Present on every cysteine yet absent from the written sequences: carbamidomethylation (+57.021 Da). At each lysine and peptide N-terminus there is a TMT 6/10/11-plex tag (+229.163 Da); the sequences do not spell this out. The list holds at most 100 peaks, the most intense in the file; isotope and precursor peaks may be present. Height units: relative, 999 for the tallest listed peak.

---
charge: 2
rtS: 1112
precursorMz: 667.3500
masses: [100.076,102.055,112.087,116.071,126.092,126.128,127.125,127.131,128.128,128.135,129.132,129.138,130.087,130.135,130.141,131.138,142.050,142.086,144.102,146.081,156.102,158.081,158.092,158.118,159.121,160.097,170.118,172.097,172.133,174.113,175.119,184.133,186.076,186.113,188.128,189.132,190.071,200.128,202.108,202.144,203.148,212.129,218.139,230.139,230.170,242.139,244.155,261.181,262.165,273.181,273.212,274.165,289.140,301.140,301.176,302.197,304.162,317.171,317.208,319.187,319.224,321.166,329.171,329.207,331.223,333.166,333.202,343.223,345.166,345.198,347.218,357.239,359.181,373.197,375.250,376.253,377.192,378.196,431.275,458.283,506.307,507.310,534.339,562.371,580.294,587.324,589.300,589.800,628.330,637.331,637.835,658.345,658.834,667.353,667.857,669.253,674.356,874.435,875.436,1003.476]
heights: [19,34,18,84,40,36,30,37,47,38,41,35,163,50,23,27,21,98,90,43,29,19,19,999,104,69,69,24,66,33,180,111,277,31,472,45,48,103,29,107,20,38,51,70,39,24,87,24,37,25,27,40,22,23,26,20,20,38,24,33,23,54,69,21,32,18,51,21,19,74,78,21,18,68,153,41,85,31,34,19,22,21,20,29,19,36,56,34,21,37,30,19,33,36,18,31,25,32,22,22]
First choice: DLESAEERR - 90%
Modified residues: only the fixed ones
Elemental formula: C51[13C]4H93N16[15N]O21
Monoisotopic mass: 1332.6836 Da
Precursor mass error: +1.3 ppm
Share of listed intensity explained: 18%
Bonds covered: 8 of 8
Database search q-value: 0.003
Organism: Mus musculus
Peak assignments:
immonium E: 102.055
immonium R-NH3: 112.087
reporter: 126.128
reporter: 127.125
reporter: 127.131
reporter: 128.128
reporter: 128.135
reporter: 129.132
reporter: 129.138
reporter: 130.135
reporter: 130.141
reporter: 131.138
y1-NH3+: 158.092
y1+: 175.119
cleaved tag: 230.170
y2+: 331.223
b1+: 345.198
b2+: 458.283
b8++: 580.294
b3+: 587.324
y4+: 589.300
p-H2O++: 658.345
p-NH3++: 658.834
p++: 667.353
p++ isotope: 667.857
b4+: 674.356
b6+: 874.435
b6+ isotope: 875.436
b7+: 1003.476

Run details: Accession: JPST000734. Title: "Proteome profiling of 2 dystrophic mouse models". Organism(s): Mus musculus. Conditions of this sample: strain: C57BL/6 background; material: tibialis anterior muscle; health: mixed: healthy and Duchenne muscular dystrophy models; time: 16 weeks of age; multiplexed genotypes: wild type, mdx, mdx52 (3 mice each); fraction: IEF fraction 38. Protein digestion was performed with trypsin. How were the spectra acquired? On Q Exactive, using HCD.